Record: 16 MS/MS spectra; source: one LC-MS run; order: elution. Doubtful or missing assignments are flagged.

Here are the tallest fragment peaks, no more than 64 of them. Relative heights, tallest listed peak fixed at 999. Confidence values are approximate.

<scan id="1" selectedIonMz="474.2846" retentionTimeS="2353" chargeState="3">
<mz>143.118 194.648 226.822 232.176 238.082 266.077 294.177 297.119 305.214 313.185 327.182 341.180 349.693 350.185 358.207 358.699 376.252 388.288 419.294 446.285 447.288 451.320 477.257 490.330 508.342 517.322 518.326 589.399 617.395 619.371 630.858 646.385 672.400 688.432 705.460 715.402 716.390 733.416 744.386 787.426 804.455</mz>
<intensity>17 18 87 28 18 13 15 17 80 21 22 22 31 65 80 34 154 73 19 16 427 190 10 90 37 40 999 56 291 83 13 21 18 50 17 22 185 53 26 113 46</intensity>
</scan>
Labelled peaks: y1 = 451.320 | y2 = 508.342 | y4 = 733.416 | y5 = 804.455 | b1 = 376.252 | b2 = 447.288 | b3 = 518.326 | b4 = 617.395 | b5 = 688.432 | y3-NH3 = 619.371 | y4-H2O = 715.402 | y4-NH3 = 716.390 | y4-NH3 2+ = 358.699 | y5-NH3 = 787.426 | a2 = 419.294 | a3 = 490.330 | a4 = 589.399 | int. AN(-17.03)Q = 297.119 | int. AAVA = 313.185 | cleaved tag = 305.214
Best candidate: (+304.21)-AAAVAN(-17.03)QGK(+304.21) (55%) or (+304.21)-AAAVANQ(-17.03)GK(+304.21) (20%)

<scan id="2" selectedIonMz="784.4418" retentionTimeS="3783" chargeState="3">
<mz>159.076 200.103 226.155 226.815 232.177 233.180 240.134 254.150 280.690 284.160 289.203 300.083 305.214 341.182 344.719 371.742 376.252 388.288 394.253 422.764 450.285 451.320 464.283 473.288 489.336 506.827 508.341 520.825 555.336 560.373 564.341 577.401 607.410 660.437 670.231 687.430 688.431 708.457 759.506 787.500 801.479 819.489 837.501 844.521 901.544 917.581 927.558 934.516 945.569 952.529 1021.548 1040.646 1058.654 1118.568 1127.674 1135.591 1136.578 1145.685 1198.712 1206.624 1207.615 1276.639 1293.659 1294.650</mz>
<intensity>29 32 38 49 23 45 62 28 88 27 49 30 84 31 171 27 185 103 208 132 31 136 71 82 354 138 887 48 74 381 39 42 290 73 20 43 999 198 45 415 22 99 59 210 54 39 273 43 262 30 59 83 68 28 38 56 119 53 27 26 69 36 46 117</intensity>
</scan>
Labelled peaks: no assignments
Best candidate: no confident match

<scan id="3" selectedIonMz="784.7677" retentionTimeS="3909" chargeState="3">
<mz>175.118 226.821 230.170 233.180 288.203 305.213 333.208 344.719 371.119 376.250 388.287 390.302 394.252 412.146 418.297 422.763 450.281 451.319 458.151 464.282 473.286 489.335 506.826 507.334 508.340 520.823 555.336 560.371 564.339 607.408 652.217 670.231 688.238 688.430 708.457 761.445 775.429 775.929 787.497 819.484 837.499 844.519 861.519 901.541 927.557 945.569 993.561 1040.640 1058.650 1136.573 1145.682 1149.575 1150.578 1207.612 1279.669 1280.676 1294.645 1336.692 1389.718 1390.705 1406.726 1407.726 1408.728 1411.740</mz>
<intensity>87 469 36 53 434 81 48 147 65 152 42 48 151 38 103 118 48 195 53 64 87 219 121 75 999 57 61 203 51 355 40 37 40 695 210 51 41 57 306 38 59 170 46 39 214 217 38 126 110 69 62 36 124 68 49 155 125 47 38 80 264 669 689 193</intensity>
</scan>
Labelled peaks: y1 = 451.319 | y2 = 508.340 | y3 = 607.408 | y4 = 708.457 | y5 = 837.499 | y8 = 1136.573 | y9 = 1207.612 | y10 = 1294.645 | y11 = 1407.726 | b1 = 376.250 | b2 = 489.335 | b3 = 560.371 | b4 = 688.430 | b5 = 787.497 | b6 = 844.519 | b7 = 945.569 | b8 = 1058.650 | b9 = 1145.682 | y5-H2O = 819.484 | y11-H2O = 1389.718 | y11-NH3 = 1390.705 | b7-H2O = 927.557 | b8-H2O = 1040.640 | int. AN(-17.03)SD = 371.119 | cleaved tag = 305.213 | y11 13C = 1408.728
Best candidate: (+304.21)-AIAQVGTISAN(-17.03)SDETVGK(+304.21) (70%)

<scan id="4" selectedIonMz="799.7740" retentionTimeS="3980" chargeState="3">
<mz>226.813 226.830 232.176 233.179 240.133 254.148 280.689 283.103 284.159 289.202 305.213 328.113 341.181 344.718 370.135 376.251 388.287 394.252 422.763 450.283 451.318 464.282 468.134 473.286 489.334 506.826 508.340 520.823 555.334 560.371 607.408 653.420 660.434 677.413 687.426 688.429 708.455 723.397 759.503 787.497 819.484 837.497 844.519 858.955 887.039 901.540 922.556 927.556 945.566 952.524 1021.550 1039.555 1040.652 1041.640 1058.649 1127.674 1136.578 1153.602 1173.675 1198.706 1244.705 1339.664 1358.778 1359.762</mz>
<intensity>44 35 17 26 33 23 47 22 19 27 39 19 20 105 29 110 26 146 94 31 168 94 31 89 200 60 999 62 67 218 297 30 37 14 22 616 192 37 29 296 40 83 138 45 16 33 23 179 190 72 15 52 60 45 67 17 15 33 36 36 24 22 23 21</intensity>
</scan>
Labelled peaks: y1 = 451.318 | y2 = 508.340 | y3 = 607.408 | y4 = 708.455 | y5 = 837.497 | y6 = 952.524 | y7 = 1039.555 | y8 = 1153.602 | y10 = 1339.664 | b1 = 376.251 | b2 = 489.334 | b3 = 560.371 | b4 = 688.429 | b5 = 787.497 | b6 = 844.519 | b7 = 945.566 | b8 = 1058.649 | b9 = 1173.675 | b10 = 1244.705 | y5-H2O = 819.484 | y7-H2O = 1021.550 | y8-NH3 = 1136.578 | b7-H2O = 927.556 | a4 = 660.434 | a5 = 759.503 | cleaved tag = 305.213
Best candidate: (+304.21)-AIAQVGTIS(+27.99)ANSDETVGK(+304.21) (90%)

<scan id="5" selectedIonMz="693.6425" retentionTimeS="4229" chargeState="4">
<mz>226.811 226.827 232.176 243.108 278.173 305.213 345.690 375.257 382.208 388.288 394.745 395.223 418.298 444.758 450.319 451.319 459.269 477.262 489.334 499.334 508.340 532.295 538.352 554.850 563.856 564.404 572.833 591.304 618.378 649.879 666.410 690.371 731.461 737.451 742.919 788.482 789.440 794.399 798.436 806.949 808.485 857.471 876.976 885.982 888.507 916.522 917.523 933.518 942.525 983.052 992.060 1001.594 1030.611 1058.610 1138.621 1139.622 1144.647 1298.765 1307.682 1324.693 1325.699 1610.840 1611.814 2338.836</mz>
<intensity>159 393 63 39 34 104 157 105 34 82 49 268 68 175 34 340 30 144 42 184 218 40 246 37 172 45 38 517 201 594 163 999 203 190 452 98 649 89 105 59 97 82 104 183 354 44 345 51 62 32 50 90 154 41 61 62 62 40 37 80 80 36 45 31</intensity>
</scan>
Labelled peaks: y1 = 451.319 | y2 = 508.340 | y4 2+ = 499.334 | y5 2+ = 563.856 | y7 2+ = 649.879 | y8 2+ = 742.919 | y9 2+ = 806.949 | y10 2+ = 857.471 | y11 2+ = 885.982 | y12 2+ = 942.525 | y13 2+ = 992.060 | b2 = 477.262 | b3 = 591.304 | b4 = 690.371 | b5 = 789.440 | b6 = 888.507 | b7 = 1001.594 | b8 = 1058.610 | y5-H2O 2+ = 554.850 | y9-NH3 2+ = 798.436 | y11-H2O 2+ = 876.976 | y12-H2O 2+ = 933.518 | y13-H2O 2+ = 983.052 | cleaved tag = 305.213
Best candidate: (+304.21)-GN(+0.98)NVVVLGTQWGDEGK(+304.21)GK(+304.21) (95%)

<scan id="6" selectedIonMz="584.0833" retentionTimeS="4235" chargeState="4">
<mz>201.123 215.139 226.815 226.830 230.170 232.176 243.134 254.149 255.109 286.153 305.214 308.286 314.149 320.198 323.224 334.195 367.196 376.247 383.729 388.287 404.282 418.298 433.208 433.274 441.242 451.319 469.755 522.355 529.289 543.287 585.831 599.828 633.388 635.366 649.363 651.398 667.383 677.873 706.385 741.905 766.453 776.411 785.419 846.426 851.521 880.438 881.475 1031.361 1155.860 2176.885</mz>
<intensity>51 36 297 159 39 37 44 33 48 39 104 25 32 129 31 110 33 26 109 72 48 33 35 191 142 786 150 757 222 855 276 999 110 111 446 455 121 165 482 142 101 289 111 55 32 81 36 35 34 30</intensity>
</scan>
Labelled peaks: y1 = 451.319 | y2 = 522.355 | y3 = 651.398 | y5 = 851.521 | b1 = 433.274 | b3 = 667.383 | b3 2+ = 334.195 | b4 = 766.453 | b4 2+ = 383.729 | b5 = 881.475 | b5 2+ = 441.242 | b6 2+ = 469.755 | b7 2+ = 543.287 | b8 2+ = 599.828 | b9 2+ = 649.363 | b10 2+ = 677.873 | b11 2+ = 706.385 | b12 2+ = 741.905 | b13 2+ = 785.419 | y3-H2O = 633.388 | b13-H2O 2+ = 776.411 | int. SL = 201.123 | int. LE-CO = 215.139 | int. LE = 243.134 | int. N(+0.98)GFL = 433.208 | cleaved tag = 305.214
Best candidate: (+304.21)-QPHVN(+0.98)GFLVGGASLEAK(+304.21) (99%)

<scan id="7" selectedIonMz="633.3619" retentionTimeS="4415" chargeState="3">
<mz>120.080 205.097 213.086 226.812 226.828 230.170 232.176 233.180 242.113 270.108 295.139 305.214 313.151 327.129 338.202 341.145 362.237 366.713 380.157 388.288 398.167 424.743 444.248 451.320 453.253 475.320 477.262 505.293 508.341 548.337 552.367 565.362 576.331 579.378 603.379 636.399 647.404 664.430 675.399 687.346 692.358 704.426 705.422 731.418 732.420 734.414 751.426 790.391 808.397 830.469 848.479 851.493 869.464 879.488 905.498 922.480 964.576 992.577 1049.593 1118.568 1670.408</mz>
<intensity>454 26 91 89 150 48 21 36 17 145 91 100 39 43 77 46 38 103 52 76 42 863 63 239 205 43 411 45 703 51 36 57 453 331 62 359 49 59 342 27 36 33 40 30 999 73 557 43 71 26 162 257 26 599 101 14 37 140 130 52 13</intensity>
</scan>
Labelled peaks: y1 = 451.320 | y2 = 508.341 | y3 = 579.378 | y4 = 636.399 | y5 = 751.426 | y6 = 848.479 | y6 2+ = 424.743 | y7 = 905.498 | y7 2+ = 453.253 | b1 = 362.237 | b2 = 477.262 | b3 = 576.331 | b4 = 675.399 | b5 = 732.420 | b6 = 879.488 | b7 = 992.577 | b8 = 1049.593 | a3 = 548.337 | a4 = 647.404 | a5 = 704.426 | a6 = 851.493 | a7 = 964.576 | int. GF = 205.097 | int. PN(+0.98) = 213.086 | int. GPN(+0.98) = 270.108 | int. GPN(+0.98)G = 327.129 | int. PN(+0.98)GA = 341.145 | int. PN(+0.98)GAG = 398.167 | F immonium = 120.080 | cleaved tag = 305.214
Best candidate: (+304.21)-GDVVGFLGPN(+0.98)GAGK(+304.21) with an M+1 precursor (90%)

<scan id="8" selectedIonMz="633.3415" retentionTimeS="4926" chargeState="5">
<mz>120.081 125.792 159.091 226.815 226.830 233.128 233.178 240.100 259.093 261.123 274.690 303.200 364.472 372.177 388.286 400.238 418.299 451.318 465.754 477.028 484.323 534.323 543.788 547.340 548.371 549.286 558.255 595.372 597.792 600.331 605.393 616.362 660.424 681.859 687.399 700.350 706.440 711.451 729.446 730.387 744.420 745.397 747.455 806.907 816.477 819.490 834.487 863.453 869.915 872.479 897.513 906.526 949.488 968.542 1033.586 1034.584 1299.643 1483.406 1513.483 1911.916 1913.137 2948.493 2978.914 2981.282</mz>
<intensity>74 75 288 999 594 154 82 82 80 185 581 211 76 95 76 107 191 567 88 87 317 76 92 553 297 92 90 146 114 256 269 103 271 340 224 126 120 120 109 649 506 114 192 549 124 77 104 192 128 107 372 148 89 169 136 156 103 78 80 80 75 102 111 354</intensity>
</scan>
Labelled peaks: y1 = 451.318 | y2 = 548.371 | y2 2+ = 274.690 | y3 = 605.393 | y3 2+ = 303.200 | y4 = 706.440 | y8 2+ = 543.788 | y9 2+ = 600.331 | y10 2+ = 681.859 | y11 2+ = 730.387 | b1 = 418.299 | b2 = 547.340 | b3 = 660.424 | b4 = 747.455 | b5 = 834.487 | b7 = 1033.586 | b4-H2O = 729.446 | b5-H2O = 816.477 | b7 13C = 1034.584
Best candidate: (+304.21)-IELSSAQQTDVNLPYITADATGPK(+304.21) + a sodium ion in place of a proton (+21.982 Da) (site open) (90%)

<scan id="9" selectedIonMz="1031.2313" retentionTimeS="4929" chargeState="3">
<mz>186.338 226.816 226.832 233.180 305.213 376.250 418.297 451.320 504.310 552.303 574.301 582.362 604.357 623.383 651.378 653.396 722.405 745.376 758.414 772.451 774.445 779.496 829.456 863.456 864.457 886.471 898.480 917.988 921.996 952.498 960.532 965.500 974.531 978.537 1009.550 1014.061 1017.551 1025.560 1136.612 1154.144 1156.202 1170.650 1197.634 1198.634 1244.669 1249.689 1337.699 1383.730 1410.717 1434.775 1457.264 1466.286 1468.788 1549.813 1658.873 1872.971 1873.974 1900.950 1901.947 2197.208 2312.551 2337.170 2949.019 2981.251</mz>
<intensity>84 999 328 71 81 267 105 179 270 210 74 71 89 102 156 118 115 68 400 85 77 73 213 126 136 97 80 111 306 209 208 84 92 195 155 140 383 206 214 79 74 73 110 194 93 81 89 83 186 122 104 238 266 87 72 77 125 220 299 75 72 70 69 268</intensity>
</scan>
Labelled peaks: y8 = 758.414 | y10 = 952.498 | y12 = 1136.612 | y13 = 1249.689 | y16 = 1434.775 | y17 = 1549.813 | y25 2+ = 1244.669 | y27 2+ = 1337.699 | b1 = 418.297 | b3 = 604.357 | b7 2+ = 552.303 | b10 2+ = 722.405 | b12 2+ = 829.456 | b14 2+ = 886.471 | b15 2+ = 921.996 | b16 2+ = 978.537 | b17 2+ = 1014.061 | b19 = 2197.208 | prec-NH3 3+ = 1025.560 | cleaved tag = 305.213
Best candidate: (+304.21)-IGEIRDDILNVN(+0.98)GGAIALGHPVGATGTR (90%)

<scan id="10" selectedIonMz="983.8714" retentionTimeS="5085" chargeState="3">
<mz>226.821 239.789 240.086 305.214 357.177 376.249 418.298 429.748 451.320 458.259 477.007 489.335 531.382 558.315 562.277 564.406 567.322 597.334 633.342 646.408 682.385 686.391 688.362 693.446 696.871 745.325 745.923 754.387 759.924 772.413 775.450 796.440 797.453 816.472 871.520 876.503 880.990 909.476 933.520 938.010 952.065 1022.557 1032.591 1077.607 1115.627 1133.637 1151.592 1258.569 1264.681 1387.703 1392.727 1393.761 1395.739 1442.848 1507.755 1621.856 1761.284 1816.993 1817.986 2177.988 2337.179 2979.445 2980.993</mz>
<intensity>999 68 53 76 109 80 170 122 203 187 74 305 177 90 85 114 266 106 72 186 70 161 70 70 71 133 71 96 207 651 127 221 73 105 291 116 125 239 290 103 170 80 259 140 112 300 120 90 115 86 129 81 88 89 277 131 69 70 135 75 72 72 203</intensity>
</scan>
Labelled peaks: y4 = 562.277 | y6 = 772.413 | y7 = 909.476 | y8 = 1022.557 | y9 = 1151.592 | y10 = 1264.681 | y11 = 1392.727 | y11 2+ = 696.871 | y12 = 1507.755 | y12 2+ = 754.387 | y15 = 1816.993 | b1 = 418.298 | b2 = 531.382 | b3 = 646.408 | b4 = 775.450 | b5 = 876.503 | b6 = 933.520 | b7 = 1032.591 | b8 = 1133.637 | b11 = 1442.848 | y11-NH3 2+ = 688.362 | b8-H2O = 1115.627 | int. IN(+0.98)Q = 357.177 | cleaved tag = 305.214 | y15 13C = 1817.986
Best candidate: (+304.21)-LIDETGVTPVIN(+0.98)QIELHPLMQQR (40%)

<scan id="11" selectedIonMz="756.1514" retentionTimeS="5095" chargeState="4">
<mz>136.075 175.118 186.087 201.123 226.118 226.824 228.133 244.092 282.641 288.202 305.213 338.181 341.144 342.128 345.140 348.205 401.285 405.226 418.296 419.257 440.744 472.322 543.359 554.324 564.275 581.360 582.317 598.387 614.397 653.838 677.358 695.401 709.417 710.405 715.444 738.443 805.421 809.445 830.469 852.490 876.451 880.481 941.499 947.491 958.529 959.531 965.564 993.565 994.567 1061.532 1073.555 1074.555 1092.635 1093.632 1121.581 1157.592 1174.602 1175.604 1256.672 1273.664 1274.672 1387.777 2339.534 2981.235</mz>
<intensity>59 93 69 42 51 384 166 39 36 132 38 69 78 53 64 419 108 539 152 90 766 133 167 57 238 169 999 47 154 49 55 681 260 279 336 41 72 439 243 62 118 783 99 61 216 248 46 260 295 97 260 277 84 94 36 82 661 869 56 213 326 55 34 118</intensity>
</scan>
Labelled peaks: y1 = 175.118 | y2 = 338.181 | y4 = 564.275 | y4 2+ = 282.641 | y5 = 677.358 | y6 = 805.421 | y7 = 876.451 | y8 = 947.491 | y9 = 1061.532 | b1 = 418.296 | b2 = 581.360 | b3 = 709.417 | b7 = 1121.581 | y10-NH3 = 1157.592 | Y immonium = 136.075 | cleaved tag = 305.213
Best candidate: (+304.21)-LYQPQ(+0.98)DATTNPSLILNAAQIPEYR (50%) or (+304.21)-LYQ(+0.98)PQDATTNPSLILNAAQIPEYR (30%) or (+304.21)-LYQPQDATTN(+0.98)PSLILNAAQIPEYR (10%)

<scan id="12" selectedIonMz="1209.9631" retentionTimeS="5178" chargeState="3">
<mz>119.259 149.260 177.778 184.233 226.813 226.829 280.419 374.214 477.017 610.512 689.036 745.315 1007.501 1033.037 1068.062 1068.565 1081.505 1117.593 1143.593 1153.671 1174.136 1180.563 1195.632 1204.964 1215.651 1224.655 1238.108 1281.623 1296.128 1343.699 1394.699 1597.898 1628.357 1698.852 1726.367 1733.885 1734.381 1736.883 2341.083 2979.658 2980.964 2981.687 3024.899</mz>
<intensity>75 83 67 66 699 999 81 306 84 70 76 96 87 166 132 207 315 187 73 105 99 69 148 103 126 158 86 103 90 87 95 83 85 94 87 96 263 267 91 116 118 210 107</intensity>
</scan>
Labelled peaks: y3 = 374.214 | y9 = 1081.505 | y10 = 1180.563 | y11 = 1281.623 | y12 = 1394.699 | y22 2+ = 1238.108 | b5 = 1153.671 | b14 2+ = 1068.062 | b15 2+ = 1117.593 | b16 2+ = 1174.136 | b17 2+ = 1224.655 | b17-H2O 2+ = 1215.651 | b14 2+ 13C = 1068.565
Best candidate: (+304.21)-K(+304.21)TAEDYLGEPVTEAVITVPAYFNDAQR with a sodium ion in place of a proton (+21.982 Da) (unlocalised) (40%)

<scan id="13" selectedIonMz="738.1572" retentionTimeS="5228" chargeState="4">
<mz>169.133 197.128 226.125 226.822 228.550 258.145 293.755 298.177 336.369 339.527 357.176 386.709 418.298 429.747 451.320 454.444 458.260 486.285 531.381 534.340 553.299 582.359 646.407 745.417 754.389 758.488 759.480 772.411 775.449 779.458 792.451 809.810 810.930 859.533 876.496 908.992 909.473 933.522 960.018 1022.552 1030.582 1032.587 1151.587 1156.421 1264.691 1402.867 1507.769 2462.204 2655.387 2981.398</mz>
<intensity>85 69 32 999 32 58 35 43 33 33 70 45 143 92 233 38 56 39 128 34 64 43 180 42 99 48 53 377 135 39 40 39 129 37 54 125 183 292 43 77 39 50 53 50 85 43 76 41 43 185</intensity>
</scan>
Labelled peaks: y6 = 772.411 | y6 2+ = 386.709 | y7 = 909.473 | y8 = 1022.552 | y9 = 1151.587 | y10 = 1264.691 | y12 = 1507.769 | y12 2+ = 754.389 | y13 2+ = 810.930 | y15 2+ = 908.992 | b1 = 418.298 | b2 = 531.381 | b3 = 646.407 | b4 = 775.449 | b5 = 876.496 | b6 = 933.522 | b7 = 1032.587 | int. PV-CO = 169.133 | int. PV = 197.128 | int. TGV = 258.145 | int. VTP = 298.177 | int. IN(+0.98)Q = 357.176 | int. PVIN(+0.98)Q = 553.299
Best candidate: (+304.21)-LIDETGVTPVIN(+0.98)QIELHPLMQQR (60%) or (+304.21)-LIDETGVTPVINQ(+0.98)IELHPLMQQR (40%)

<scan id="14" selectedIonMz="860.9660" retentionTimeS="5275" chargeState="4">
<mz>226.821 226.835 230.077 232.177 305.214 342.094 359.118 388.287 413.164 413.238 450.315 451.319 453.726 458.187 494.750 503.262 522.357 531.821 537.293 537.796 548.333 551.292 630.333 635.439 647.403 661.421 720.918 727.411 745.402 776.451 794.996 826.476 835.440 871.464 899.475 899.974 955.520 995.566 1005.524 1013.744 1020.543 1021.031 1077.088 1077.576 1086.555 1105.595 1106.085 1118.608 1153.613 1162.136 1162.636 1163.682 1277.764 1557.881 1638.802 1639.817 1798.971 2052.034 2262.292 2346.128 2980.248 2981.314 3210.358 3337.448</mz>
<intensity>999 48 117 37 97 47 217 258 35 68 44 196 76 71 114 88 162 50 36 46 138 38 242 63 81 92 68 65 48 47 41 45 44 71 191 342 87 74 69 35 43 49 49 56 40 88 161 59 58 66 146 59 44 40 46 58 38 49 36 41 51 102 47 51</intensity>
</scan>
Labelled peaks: y5 = 630.333 | y6 2+ = 531.821 | y7 = 1163.682 | y11 2+ = 835.440 | y13 2+ = 899.475 | y15 2+ = 1020.543 | y16 2+ = 1077.088 | y17 2+ = 1105.595 | y18 2+ = 1162.136 | b2 = 230.077 | b3 = 359.118 | b4 = 458.187 | b6 = 1005.524 | b6 2+ = 503.262 | b7 = 1118.608 | y18-NH3 2+ = 1153.613 | b3-NH3 = 342.094 | b6-NH3 2+ = 494.750 | b7-NH3 2+ = 551.292 | int. LGLE = 413.238 | int. VDK(+304.21) = 647.403 | int. DK(+304.21)I = 661.421 | int. EVDK(+304.21) = 776.451 | cleaved tag = 305.214 | y13 2+ 13C = 899.974 | y18 2+ 13C = 1162.636
Best candidate: DNEVDK(+304.21)ILGLEIGADDYITK(+304.21)PFNPR (99%)

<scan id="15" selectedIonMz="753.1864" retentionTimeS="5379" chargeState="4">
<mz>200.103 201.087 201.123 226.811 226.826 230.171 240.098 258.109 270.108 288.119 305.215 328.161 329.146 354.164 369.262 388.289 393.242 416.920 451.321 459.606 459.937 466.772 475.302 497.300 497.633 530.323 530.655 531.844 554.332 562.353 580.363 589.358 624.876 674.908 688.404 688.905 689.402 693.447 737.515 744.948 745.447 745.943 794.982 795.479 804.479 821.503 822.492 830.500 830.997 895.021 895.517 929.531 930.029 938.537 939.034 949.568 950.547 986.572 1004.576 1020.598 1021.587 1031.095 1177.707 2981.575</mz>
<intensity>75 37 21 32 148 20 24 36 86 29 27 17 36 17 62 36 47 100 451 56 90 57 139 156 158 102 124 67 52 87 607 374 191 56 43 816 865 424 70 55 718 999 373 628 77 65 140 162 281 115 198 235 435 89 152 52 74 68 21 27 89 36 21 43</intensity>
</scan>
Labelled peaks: y1 = 451.321 | y2 = 580.363 | y3 = 693.447 | y4 = 822.492 | y5 = 950.547 | y6 = 1021.587 | b1 = 737.515 | b1 2+ = 369.262 | b3 2+ = 475.302 | b4 2+ = 531.844 | b5 = 1177.707 | b5 2+ = 589.358 | b6 2+ = 624.876 | b7 2+ = 688.905 | b8 2+ = 745.447 | b9 2+ = 794.982 | b10 2+ = 830.500 | b11 2+ = 895.021 | b12 2+ = 938.537 | y2-H2O = 562.353 | y4-H2O = 804.479 | y5-H2O 2+ = 466.772 | b12-H2O 2+ = 929.531 | b12-NH3 2+ = 930.029 | b13-NH3 2+ = 986.572 | int. AQ = 200.103 | int. AE = 201.087 | int. SI = 201.123 | int. QQ(+0.98) = 258.109 | int. AES-H2O = 270.108 | int. AES = 288.119 | int. AQQ(+0.98) = 329.146 | cleaved tag = 305.215 | b7 2+ 13C = 689.402 | b8 2+ 13C = 745.943 | b9 2+ 13C = 795.479 | b10 2+ 13C = 830.997 | b11 2+ 13C = 895.517 | b12 2+ 13C = 939.034
Best candidate: (+304.21)-K(+304.21)PDLDAQLVAESIAQQ(+0.98)LEK(+304.21) (60%) or (+304.21)-K(+304.21)PDLDAQLVAESIAQ(+0.98)QLEK(+304.21) (30%)

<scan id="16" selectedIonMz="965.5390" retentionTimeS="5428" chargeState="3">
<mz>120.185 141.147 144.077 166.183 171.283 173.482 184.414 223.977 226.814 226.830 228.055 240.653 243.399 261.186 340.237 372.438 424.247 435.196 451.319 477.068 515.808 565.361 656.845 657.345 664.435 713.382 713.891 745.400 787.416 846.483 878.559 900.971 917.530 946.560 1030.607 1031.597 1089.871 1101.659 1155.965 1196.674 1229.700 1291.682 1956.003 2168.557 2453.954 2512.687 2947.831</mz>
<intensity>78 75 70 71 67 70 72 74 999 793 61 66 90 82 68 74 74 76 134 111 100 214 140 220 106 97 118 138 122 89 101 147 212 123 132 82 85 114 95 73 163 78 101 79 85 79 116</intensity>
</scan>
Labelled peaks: y1 = 451.319 | y2 = 565.361 | y3 = 664.435 | y5 = 878.559 | b5 = 846.483 | b6 = 917.530 | b7 = 1030.607 | b9 = 1229.700
Best candidate: (+304.21)-VLAEQ(+0.98)ALAQPTTDELMTLVNK(+304.21) (85%)

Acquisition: The protease here was trypsin. MS instrument: Orbitrap Fusion Lumos.